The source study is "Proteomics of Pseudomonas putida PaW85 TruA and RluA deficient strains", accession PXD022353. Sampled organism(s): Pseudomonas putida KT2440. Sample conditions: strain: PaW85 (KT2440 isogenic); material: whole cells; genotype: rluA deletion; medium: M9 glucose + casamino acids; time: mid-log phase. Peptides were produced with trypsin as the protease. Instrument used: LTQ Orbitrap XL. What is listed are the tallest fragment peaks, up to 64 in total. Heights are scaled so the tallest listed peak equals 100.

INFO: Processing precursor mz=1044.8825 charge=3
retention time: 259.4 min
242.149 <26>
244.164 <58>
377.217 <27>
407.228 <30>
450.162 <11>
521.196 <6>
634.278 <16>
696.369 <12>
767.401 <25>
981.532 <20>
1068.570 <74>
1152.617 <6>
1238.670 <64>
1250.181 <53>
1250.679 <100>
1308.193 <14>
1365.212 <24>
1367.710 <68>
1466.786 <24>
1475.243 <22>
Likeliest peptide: IAGYNDPVGFYVEKLVEGISTLAAAFYPK (prob. 90%)
Modifications: none
Chemical formula: C149H222N32O42
Theoretical neutral mass: 3131.6219 Da
Error: +1.2 ppm
Explained intensity: 85%
Bonds covered: 11 of 28
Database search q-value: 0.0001
Organism: Pseudomonas putida
Residues whose order the peaks leave open: I1-G3, Y4-D6, P7-L15, G18-I19, T21-L22, A24-F26, P28-K29
Fragment assignments:
  244.164 y2
  407.228 y3
  696.369 y6
  767.401 y7
  981.532 y9
  1068.570 y10
  1238.670 y12
  1367.710 y13
  1466.786 y14
  1250.181 y23^2+
  242.149 b3
  634.278 b6
  450.162 internal-GYND
  1250.679 y23^2+ 13C